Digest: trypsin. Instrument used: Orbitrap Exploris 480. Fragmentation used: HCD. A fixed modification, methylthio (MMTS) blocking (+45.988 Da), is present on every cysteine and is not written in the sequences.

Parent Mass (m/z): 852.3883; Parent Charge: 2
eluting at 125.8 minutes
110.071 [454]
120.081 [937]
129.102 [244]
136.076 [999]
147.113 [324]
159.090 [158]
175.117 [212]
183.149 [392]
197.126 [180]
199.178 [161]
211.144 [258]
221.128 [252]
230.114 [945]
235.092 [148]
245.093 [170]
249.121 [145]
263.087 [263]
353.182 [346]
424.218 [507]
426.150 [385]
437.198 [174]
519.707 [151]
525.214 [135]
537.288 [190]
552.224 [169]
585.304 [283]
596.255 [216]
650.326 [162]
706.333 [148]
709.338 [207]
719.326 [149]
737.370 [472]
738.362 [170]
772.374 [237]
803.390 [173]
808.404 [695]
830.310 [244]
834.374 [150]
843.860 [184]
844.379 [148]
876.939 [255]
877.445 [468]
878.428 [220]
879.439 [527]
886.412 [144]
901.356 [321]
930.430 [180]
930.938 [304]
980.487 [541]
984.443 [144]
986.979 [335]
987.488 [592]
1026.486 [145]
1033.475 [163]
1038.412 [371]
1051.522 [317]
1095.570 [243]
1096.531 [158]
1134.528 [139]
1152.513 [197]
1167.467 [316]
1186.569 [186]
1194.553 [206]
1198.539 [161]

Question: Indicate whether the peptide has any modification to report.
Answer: Yes, the peptide carries cyclisation to pyroglutamate on the N-terminus.

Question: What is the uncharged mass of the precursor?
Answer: Using (m/z − 1.00728) × 2, the mass is 1702.762 Da.

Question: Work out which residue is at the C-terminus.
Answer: Arginine, i.e. R.

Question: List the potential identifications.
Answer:
* [Gln->pyro-Glu]-QIQALEHAYDDLCR (very likely, 90%)

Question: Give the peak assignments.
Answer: {"110.071": "imm(H)", "136.076": "imm(Y)", "175.117": "y1", "197.126": "a2", "353.182": "b3", "424.218": "b4", "437.198": "y3", "519.707": "y8 2+", "552.224": "y4", "803.390": "b7", "830.310": "y6", "843.860": "p-NH3 2+", "901.356": "y7", "1038.412": "y8", "1134.528": "b10-H2O", "1152.513": "b10", "1167.467": "y9"}

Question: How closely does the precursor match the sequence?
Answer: The calculated m/z comes out at 852.3794, for an error of +10.4 ppm.

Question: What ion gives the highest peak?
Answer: m/z 136.076, ion imm(Y), the immonium ion of tyrosine.

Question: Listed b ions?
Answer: b3, b4, b7 and b10.

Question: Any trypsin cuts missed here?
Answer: No.